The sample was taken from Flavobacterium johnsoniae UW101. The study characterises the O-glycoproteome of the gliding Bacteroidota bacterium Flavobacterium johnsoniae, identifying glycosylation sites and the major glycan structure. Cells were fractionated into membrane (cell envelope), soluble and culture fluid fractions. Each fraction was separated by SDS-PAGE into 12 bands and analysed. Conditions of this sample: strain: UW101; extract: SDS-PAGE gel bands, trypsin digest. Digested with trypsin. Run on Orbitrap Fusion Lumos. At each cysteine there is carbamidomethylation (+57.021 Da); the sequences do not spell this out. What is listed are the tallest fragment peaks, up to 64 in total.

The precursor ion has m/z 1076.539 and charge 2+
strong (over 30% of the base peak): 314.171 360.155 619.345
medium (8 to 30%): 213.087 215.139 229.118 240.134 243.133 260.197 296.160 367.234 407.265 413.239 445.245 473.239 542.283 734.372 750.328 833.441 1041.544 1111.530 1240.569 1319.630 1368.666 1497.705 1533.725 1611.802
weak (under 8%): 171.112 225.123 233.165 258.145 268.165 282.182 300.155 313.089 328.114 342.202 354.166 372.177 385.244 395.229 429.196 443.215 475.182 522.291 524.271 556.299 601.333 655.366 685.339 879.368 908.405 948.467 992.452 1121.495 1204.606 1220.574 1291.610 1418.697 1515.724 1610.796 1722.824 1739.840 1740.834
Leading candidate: ELAVELEKEYDVDPDFIK (confidence 0.99)
Modified residues: none
Theoretical neutral mass: 2151.0623 Da
Matched intensity: 85%
Bonds covered: 15 of 17
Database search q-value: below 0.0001
Protein match: N-acetylglucosamine kinase-like protein (Fjoh_4589, A5FB36)
Residues: 166-183
Neutral mass: 2151.063 Da
Ion assignments: 260.197 -> y2 +IK, 407.265 -> y3 +F, 522.291 -> y4 +D, 619.345 -> y5 +P, 734.372 -> y6 +D, 833.441 -> y7 +V, 948.467 -> y8 +D, 1111.530 -> y9 +Y, 1240.569 -> y10 +E, 1368.666 -> y11 +K, 1497.705 -> y12 +E, 1610.796 -> y13 +L, 1739.840 -> y14 +E, 243.133 -> b2 +EL, 314.171 -> b3 +A, 413.239 -> b4 +V, 542.283 -> b5 +E, 655.366 -> b6 +L, 1041.544 -> b9 +EKE, 1204.606 -> b10 +Y, 1319.630 -> b11 +D, 1418.697 -> b12 +V, 1533.725 -> b13 +D, 601.333 -> y5-H2O, 1722.824 -> y14-NH3, 225.123 -> b2-H2O, 296.160 -> b3-H2O, 395.229 -> b4-H2O, 524.271 -> b5-H2O, 1515.724 -> b13-H2O, 215.139 -> a2, 385.244 -> a4, 171.112 -> internal AV, 213.087 -> internal DP, 229.118 -> internal VE, 240.134 -> internal EK-H2O, 258.145 -> internal EK, 300.155 -> internal AVE, 328.114 -> internal DPD, 342.202 -> internal VEL, 354.166 -> internal ELE-H2O, 360.155 -> internal PDF, 372.177 -> internal ELE, 473.239 -> internal PDFI, 475.182 -> internal DPDF, 1611.802 -> y13 iso1, 1740.834 -> y14 iso1